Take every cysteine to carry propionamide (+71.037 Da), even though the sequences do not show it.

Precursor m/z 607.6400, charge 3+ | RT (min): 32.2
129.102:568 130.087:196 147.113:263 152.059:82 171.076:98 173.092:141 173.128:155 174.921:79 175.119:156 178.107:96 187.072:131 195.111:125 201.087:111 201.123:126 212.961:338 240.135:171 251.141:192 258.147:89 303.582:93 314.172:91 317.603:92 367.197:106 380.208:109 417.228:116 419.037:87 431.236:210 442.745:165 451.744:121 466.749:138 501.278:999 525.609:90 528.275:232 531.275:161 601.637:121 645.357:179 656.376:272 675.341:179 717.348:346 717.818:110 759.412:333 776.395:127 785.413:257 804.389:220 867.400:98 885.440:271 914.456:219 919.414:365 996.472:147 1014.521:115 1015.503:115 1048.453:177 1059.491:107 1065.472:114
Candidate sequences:
1) RLEEFEDEKEQLQK (confident, 99%)
PTMs: none; Formula: C78H125N21O29; Theoretical neutral mass: 1819.8952 Da; Share of listed intensity explained: 32%; Bonds covered: 7 of 13; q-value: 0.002; Protein match: Golgin A3 (GOLGA3, A0AAA9SFD3); Residues the ladder does not order: R1-E4, E10-Q13
Fragment assignments:
129.102 568 y1-H2O
130.087 196 y1-NH3
147.113 263 y1
152.059 82 unknown
171.076 98 unknown
173.092 141 unknown
173.128 155 unknown
174.921 79 unknown
175.119 156 unknown
178.107 96 unknown
187.072 131 unknown
195.111 125 unknown
201.087 111 unknown
201.123 126 unknown
212.961 338 unknown
240.135 171 unknown
251.141 192 unknown
258.147 89 y2-NH3
303.582 93 unknown
314.172 91 y5-H2O++
317.603 92 unknown
367.197 106 unknown
380.208 109 unknown
417.228 116 unknown
419.037 87 unknown
431.236 210 unknown
442.745 165 y7-H2O++
451.744 121 y7++
466.749 138 unknown
501.278 999 unknown
525.609 90 unknown
528.275 232 b4
531.275 161 unknown
601.637 121 p-H2O+++
645.357 179 y5
656.376 272 unknown
675.341 179 b5
717.348 346 unknown
717.818 110 unknown
759.412 333 unknown
776.395 127 a6
785.413 257 unknown
804.389 220 b6
867.400 98 unknown
885.440 271 unknown
914.456 219 unknown
919.414 365 b7
996.472 147 unknown
1014.521 115 unknown
1015.503 115 unknown
1048.453 177 b8
1059.491 107 unknown
1065.472 114 unknown

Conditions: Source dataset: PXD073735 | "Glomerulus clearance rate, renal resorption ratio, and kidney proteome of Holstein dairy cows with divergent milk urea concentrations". The sample is from Bos taurus. Recorded for this sample: strain: German Holstein; material: kidney cortex and medulla; medium: total mixed ration, 15% crude protein. Digestion was done with trypsin. Instrument used: Q Exactive HF.